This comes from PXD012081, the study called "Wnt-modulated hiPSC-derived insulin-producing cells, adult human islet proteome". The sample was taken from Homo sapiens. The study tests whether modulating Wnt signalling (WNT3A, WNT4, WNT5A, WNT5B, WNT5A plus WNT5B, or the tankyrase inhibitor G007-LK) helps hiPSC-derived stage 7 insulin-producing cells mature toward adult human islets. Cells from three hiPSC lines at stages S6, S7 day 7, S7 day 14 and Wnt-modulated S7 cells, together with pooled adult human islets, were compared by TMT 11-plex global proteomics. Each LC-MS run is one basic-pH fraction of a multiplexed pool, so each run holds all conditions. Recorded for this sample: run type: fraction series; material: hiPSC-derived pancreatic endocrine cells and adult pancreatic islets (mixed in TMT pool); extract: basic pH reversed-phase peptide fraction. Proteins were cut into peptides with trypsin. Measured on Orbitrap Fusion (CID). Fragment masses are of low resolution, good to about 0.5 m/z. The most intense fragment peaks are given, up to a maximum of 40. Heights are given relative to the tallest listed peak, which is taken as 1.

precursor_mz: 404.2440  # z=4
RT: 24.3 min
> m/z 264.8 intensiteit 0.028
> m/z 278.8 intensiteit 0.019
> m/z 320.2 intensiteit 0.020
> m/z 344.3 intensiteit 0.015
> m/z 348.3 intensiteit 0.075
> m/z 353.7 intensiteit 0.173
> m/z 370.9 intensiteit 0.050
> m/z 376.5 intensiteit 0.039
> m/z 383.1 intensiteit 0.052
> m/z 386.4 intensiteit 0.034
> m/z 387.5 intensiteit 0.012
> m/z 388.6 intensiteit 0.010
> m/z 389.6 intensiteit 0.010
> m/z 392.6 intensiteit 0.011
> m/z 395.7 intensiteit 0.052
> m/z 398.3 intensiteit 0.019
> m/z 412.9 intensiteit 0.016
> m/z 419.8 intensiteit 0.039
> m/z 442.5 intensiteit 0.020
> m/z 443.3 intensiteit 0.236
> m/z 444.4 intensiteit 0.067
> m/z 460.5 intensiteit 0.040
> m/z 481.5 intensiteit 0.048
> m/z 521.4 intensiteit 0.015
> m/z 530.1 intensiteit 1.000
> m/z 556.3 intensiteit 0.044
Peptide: (tmt)-NVIPHEYRK(tmt)
Est. probability: 0.99
Lower-ranked matches: -
Mass error: +0.9 ppm
Explained intensity: 77%
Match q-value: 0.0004
Precursor neutral mass: 1612.947 Da
Ion assignments:
- 376.5: y1+
- 481.5: y5++
- 530.1: y6++
- 353.7: y6+++
- 443.3: b2+
- 556.3: b3+
- 460.5: b6++
- 444.4: b2+ isotope